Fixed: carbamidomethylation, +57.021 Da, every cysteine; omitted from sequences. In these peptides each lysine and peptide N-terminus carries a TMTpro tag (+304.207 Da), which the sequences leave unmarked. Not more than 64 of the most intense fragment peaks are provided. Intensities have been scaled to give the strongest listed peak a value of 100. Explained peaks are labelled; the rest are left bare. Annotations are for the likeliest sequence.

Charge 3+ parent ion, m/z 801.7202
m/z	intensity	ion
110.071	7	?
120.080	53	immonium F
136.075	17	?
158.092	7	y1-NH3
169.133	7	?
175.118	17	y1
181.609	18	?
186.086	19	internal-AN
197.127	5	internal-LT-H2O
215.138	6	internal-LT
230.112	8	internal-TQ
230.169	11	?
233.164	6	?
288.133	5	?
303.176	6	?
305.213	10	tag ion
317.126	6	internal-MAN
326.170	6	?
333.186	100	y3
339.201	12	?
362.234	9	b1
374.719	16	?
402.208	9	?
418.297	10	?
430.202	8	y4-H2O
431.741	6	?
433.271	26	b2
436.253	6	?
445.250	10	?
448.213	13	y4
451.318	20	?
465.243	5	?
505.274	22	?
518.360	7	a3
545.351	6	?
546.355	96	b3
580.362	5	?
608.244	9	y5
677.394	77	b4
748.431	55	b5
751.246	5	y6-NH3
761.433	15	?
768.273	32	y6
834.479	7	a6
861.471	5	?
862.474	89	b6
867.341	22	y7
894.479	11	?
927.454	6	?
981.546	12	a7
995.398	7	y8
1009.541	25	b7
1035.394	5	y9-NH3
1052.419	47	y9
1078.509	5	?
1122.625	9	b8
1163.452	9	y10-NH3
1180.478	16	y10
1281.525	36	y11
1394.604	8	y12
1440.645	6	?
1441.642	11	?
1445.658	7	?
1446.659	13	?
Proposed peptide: GALMANFLTQGQVCCN(deam)GTR
Estimated probability: 99%
Modifications: deamidation on N16; Formula: C93[13C]7H164N28[15N]2O32S3; Precursor mass error: -3.2 ppm; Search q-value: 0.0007; Taxon: Homo sapiens; Neutral mass: 2402.139 Da

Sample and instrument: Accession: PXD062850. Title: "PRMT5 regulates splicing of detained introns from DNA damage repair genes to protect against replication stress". Sample species: Homo sapiens. Recorded for this sample: material: Merkel cell carcinoma cells. Digestion of the proteins employed trypsin. Setup: Orbitrap Eclipse, HCD.